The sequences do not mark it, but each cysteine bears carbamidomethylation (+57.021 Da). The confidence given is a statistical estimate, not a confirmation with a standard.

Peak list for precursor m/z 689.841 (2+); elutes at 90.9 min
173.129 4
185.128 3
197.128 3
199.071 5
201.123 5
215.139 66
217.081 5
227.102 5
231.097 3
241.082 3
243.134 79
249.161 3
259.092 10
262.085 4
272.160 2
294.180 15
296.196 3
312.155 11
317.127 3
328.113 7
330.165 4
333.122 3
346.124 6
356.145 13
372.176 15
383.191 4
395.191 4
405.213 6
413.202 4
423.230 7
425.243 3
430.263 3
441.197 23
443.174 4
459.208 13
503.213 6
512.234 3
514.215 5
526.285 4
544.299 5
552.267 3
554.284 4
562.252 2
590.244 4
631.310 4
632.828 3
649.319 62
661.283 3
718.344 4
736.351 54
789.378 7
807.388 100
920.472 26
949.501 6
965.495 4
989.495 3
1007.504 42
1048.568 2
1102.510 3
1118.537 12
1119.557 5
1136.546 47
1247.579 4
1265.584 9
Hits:
  LEESIASPEEFK (confident, 99%)
Modified residues: none
Chemical formula: C61H95N13O23
Theoretical neutral mass: 1377.6664 Da
Intensity explained: 88%
Protein: Small ribosomal subunit protein bS1 (rpsA, O67462)
Precursor neutral mass: 1377.667 Da
Specificity: one end was not made by the enzyme
Residues the ladder does not order: F11-K12
Peak assignments: 173.13 internal-SI-28; 185.13 internal-IA; 199.07 internal-ES-18; 201.12 internal-SI; 215.14 a2; 217.08 internal-ES; 227.10 internal-PE; 231.10 internal-EE-28; 241.08 internal-EE-18; 243.13 b2; 259.09 internal-EE; 272.16 internal-SIA; 294.18 y2; 312.16 internal-ESI-18; 328.11 internal-EES-18; 330.17 internal-ESI; 346.12 internal-EES; 356.15 internal-PEE; 372.18 b3; 395.19 y7-18(2+); 405.21 y3-18; 441.20 b4-18; 443.17 internal-SPEE; 459.21 b4; 503.21 internal-PEEF; 552.27 y4; 554.28 b5-18; 631.31 y5-18; 649.32 y5; 718.34 y6-18; 736.35 y6; 789.38 y7-18; 807.39 y7; 920.47 y8; 989.50 y9-18; 1007.50 y9; 1118.54 y10-18; 1136.55 y10; 1247.58 y11-18; 1265.58 y11

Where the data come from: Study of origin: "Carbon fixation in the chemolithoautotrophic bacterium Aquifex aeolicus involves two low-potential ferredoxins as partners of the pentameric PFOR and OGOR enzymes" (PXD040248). The sample derives from Aquifex aeolicus. Cells lysed, total soluble and membrane proteins solubilised in 5% SDS, trypsin digested on S-Trap micro columns; nano-LC C18 (EASY-spray) on Q Exactive Plus, top-10 data-dependent acquisition, Proteome Discoverer/Sequest search. Experimental condition: strain: VF5; material: cells; medium: SME mineral medium with thiosulfate under H2/CO2; time: late exponential phase; extract: total protein extract (5% SDS), S-Trap digestion. The digest was prepared with trypsin. Fragmentation was done with HCD.